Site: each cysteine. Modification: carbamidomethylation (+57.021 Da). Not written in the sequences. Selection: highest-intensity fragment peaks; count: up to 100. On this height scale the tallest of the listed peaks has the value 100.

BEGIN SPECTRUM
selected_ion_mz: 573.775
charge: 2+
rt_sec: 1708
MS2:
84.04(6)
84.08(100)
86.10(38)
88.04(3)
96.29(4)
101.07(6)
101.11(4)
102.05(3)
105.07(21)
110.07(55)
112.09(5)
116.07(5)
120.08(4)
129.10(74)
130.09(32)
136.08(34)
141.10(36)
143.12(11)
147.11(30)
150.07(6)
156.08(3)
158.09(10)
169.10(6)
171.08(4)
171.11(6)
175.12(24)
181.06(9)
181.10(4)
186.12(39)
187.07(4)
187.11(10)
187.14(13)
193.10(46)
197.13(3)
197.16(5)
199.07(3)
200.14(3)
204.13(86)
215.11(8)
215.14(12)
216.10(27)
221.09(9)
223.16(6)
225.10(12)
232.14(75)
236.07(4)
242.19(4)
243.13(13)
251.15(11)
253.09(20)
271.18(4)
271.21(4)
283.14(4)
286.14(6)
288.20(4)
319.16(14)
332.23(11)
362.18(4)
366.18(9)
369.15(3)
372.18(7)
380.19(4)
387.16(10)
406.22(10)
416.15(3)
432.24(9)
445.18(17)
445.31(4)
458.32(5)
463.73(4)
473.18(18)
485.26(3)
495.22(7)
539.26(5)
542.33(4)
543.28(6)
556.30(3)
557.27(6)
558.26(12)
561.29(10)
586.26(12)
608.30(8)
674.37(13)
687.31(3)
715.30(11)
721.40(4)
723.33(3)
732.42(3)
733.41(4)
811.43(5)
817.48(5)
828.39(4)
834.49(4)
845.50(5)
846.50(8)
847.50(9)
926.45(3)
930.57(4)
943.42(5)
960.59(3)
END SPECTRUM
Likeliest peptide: GYDHLELN(deam)GK
Chance of being right: 99%
Other contenders: none
Mods: deamidation on N8; Monoisotopic mass: 1145.5353 Da; Explained intensity: 59%; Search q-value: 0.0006; Observed mass: 1145.535 Da; Order taken from the database: G1-Y2
Fragment ions: imm K-NH3 (84.08) | y2 (204.13) | y1-H2O (129.10) | imm H (110.07) | a2 (193.10) | y2-H2O (186.12) | imm L/I (86.10) | imm Y (136.08) | y1-NH3 (130.09) | y1 (147.11) | b4 (473.18) | a4 (445.18) | y3 (319.16) | y6 (674.37) | a5 (558.26) | b5 (586.26) | b6 (715.30) | y5 (561.29) | y7²⁺ (406.22) | y2-NH3 (187.11) | b2 (221.09) | y4 (432.24) | int DHL (366.18) | int DHLE (495.22) | imm E-H2O (84.04) | int LN(deam)G (286.14) | y5-H2O (543.28) | b8 (943.42) | y7 (811.43) | imm K (101.11) | b7 (828.39) | y8²⁺ (463.73) | int HLE (380.19) | int HLE-H2O (362.18) | a6 (687.31) | y8 (926.45) | imm E (102.05) | imm D (88.04) | int YDH (416.15)

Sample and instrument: This sample is of Escherichia coli origin. Digestion: trypsin. MS2 spectra: HCD, acquired on Q Exactive.